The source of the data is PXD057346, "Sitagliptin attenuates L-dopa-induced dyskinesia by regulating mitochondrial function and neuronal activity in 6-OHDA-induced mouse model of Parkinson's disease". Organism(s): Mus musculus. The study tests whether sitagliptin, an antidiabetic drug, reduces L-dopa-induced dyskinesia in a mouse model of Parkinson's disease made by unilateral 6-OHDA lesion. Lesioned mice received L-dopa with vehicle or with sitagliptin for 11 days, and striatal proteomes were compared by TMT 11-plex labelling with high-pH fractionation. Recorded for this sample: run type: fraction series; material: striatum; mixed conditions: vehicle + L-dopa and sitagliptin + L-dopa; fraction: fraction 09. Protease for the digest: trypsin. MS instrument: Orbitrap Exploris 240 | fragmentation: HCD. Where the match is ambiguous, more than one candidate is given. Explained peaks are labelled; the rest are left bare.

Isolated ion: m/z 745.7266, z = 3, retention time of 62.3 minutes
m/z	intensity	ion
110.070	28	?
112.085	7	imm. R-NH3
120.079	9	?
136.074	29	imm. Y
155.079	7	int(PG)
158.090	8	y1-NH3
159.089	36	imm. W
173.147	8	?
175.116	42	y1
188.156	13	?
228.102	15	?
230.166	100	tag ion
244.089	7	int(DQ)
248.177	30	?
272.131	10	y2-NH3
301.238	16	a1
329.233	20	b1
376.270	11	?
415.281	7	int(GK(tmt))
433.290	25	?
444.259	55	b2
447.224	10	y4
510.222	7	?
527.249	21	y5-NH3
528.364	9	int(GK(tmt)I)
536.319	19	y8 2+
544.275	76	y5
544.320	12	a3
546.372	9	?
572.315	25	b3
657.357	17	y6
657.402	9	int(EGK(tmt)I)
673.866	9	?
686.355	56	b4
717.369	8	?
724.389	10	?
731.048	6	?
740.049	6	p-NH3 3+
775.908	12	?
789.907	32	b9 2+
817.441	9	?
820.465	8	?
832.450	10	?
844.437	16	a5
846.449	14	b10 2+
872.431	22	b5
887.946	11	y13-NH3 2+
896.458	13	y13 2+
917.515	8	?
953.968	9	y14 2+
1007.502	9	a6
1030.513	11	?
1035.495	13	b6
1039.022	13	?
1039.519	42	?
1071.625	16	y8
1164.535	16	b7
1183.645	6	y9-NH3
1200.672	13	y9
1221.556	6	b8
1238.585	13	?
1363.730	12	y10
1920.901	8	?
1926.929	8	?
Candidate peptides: {"(tmt)-VDQNWYEGK(tmt)IPGTNR": "very strong"}
Chemical formula: C94[13C]8H157N25[15N]2O29
Error: -12.1 ppm
Explained intensity: 71%
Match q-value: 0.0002
Source protein: Sorbin and SH3 domain-containing protein 2 (Sorbs2, Q3UTJ2)
Observed mass: 2234.158 Da
Stretches of unproven order: G12-N14